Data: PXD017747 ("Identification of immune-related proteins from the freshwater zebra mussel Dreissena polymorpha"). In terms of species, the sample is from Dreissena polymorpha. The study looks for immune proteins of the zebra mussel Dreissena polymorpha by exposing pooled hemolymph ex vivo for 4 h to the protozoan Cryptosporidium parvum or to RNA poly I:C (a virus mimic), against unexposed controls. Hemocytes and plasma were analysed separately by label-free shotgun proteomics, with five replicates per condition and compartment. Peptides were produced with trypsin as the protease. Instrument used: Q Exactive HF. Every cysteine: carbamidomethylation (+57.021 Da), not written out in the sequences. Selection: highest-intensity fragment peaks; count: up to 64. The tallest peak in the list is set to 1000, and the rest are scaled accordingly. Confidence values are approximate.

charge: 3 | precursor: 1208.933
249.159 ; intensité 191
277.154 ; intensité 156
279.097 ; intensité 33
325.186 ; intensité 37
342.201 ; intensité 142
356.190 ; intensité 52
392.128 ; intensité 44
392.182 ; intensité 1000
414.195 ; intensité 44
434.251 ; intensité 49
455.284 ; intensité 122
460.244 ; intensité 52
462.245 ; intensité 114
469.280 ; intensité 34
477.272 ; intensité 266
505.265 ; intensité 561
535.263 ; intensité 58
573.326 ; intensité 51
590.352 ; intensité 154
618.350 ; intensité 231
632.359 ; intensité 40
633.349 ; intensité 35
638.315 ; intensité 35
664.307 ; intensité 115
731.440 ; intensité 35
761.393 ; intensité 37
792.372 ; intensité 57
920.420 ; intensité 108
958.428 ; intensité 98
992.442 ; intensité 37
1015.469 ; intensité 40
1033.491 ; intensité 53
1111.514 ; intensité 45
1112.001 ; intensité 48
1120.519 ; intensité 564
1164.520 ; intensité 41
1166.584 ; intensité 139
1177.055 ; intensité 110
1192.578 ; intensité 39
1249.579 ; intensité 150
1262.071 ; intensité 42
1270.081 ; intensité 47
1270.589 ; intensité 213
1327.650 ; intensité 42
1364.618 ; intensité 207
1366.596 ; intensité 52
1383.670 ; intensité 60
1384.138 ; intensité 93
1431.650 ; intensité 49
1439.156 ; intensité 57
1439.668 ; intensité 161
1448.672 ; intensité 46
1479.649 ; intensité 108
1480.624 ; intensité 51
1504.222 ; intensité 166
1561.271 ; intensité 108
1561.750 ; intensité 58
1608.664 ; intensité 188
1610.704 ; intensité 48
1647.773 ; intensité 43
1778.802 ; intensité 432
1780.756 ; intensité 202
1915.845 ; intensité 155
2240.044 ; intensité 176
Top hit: LYDIIIQNLGEIPNLHGIEDDESLQQEMQTR
Confidence: 0.99
Modifications: none
Monoisotopic mass: 3623.7777 Da
Intensity explained: 79%
Backbone bonds with an ion: 20 of 30
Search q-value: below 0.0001
Ion assignments:
| m/z | ion |
|---|---|
| 249.16 | a2+ |
| 277.15 | b2+ |
| 279.10 | internal YD |
| 325.19 | internal IPN |
| 342.20 | internal DII |
| 356.19 | internal IQN |
| 392.18 | b3+ |
| 414.20 | internal NLGE |
| 455.28 | internal DIII |
| 462.25 | internal PNLH |
| 469.28 | internal IIQN |
| 477.27 | a4+ |
| 505.27 | b4+ |
| 535.26 | y4+ |
| 590.35 | a5+ |
| 618.35 | b5+ |
| 664.31 | y5+ |
| 731.44 | b6+ |
| 792.37 | y6+ |
| 920.42 | y7+ |
| 958.43 | y16++ |
| 1033.49 | y8+ |
| 1111.51 | y19-H2O++ |
| 1112.00 | y19-NH3++ |
| 1120.52 | y19++ |
| 1177.06 | y20++ |
| 1249.58 | y10+ |
| 1270.08 | y22++ |
| 1364.62 | y11+ |
| 1383.67 | y24++ |
| 1439.16 | y25-NH3++ |
| 1439.67 | y25-NH3++ isotope |
| 1479.65 | y12+ |
| 1504.22 | y26++ |
| 1608.66 | y13+ |
| 1778.80 | y15+ |
| 1915.85 | y16+ |
| 2240.04 | y19+ |